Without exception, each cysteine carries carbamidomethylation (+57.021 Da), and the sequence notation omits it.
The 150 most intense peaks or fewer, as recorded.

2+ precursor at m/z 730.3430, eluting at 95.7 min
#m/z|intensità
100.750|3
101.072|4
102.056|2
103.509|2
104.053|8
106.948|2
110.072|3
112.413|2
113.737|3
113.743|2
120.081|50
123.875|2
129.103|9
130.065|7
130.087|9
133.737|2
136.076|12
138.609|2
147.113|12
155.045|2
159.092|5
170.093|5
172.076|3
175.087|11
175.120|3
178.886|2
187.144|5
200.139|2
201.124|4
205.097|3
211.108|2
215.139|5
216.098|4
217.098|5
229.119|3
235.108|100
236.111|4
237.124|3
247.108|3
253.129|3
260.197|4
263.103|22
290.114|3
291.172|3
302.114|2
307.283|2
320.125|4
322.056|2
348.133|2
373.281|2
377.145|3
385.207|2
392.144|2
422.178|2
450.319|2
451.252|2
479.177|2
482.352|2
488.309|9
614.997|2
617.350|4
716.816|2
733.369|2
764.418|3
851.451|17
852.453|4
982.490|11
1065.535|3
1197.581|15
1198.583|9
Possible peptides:
1. DFGGTMSFEDLLK - confident, 99%
PTMs: none | Explained intensity: 72% | Precursor neutral mass: 1458.671 Da | Residues the ladder does not order: D1-F2
Fragment assignments:
102.056 → E immonium
104.053 → M immonium
120.081 → F immonium
129.103 → y1-H2O
130.087 → y1-NH3
147.113 → y1
201.124 → internal DL-CO
205.097 → internal FG
216.098 → internal GGT
229.119 → internal DL
235.108 → a2
236.111 → a2 isotope
260.197 → y2
263.103 → b2
290.114 → internal GTM
302.114 → b3-H2O
320.125 → b3
373.281 → y3
377.145 → b4
392.144 → internal FED
479.177 → internal SFED
488.309 → y4
617.350 → y5
764.418 → y6
851.451 → y7
852.453 → y7 isotope
982.490 → y8
1065.535 → y9-H2O
1197.581 → y11
1198.583 → y11 isotope

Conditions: The digest was prepared with trypsin. Source instrument: Q Exactive.